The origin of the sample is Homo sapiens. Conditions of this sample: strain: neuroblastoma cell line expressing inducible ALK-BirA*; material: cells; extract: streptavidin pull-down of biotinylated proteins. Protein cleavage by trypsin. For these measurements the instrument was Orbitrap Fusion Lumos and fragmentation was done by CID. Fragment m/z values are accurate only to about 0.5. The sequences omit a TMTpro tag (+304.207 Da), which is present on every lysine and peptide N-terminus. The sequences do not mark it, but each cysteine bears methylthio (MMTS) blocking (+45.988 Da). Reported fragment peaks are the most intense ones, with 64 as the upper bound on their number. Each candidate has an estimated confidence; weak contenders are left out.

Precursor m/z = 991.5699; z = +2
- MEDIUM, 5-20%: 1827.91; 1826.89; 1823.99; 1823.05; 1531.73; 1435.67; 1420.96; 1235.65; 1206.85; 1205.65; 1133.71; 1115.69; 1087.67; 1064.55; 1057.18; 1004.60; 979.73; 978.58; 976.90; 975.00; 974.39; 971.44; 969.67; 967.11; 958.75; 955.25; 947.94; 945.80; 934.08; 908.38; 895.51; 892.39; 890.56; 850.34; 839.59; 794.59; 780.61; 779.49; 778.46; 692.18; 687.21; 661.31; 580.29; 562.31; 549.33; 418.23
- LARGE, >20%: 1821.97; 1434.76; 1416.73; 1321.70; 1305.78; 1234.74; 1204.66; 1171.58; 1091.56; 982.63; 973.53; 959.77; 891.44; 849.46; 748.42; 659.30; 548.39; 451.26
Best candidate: LQTSDELLTEPK (confidence 0.99)
Theoretical neutral mass: 1981.1229 Da
Error: +1.2 ppm
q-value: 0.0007
Labelled peaks: 418.23 b1, 451.26 y1, 548.39 y2, 549.33 y2 iso1, 778.46 y4, 779.49 y4 iso1, 849.46 b5, 850.34 b5 iso1, 891.44 y5, 892.39 y5 iso1, 978.58 b6, 979.73 b6 iso1, 982.63 prec-H2O²⁺, 1004.60 y6, 1091.56 b7, 1115.69 y7-H2O, 1133.71 y7, 1204.66 b8, 1205.65 b8 iso1, 1305.78 b9, 1416.73 b10-H2O, 1434.76 b10, 1435.67 b10 iso1, 1531.73 b11